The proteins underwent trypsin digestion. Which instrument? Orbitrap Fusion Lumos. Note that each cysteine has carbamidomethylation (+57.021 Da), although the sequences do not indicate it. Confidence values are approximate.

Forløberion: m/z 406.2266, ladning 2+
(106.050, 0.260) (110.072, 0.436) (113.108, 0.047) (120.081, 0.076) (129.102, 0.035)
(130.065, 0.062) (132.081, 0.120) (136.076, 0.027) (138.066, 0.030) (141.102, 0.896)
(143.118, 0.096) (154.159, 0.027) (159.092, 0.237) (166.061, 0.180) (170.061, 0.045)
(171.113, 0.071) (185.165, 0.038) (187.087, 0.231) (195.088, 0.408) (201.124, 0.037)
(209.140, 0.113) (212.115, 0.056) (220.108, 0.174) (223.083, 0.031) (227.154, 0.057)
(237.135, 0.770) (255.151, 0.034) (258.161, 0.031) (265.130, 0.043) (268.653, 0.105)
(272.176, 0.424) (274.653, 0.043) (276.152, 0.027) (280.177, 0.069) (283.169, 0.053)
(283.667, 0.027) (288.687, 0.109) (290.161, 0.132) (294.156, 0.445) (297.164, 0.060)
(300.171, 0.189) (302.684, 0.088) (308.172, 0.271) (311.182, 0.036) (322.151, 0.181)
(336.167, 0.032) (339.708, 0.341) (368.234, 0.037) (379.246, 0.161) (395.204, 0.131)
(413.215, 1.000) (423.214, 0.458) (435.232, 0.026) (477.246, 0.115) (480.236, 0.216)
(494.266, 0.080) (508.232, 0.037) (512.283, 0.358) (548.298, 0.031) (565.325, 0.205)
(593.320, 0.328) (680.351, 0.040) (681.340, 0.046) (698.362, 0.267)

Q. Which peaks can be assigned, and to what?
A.
y4 413.22
internal WVH 423.21
internal VHG 294.16
immonium H 110.07
a2 272.18
y5 512.28
b5 593.32
internal HGL 308.17
y6 698.36
y1 106.05
immonium W 159.09
internal WVHG 480.24
a5 565.33
b2 300.17
y4-H2O 395.20
b4^2 268.65
b5^2 297.16
y6-H2O 680.35
y2-H2O 201.12
y3 276.15

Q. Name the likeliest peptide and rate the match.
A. LWVHGLS
How sure: near certain

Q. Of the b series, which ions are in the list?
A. b2, b4 and b5.

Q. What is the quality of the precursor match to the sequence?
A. The theoretical m/z is 406.2267, which gives an error of -0.2 ppm.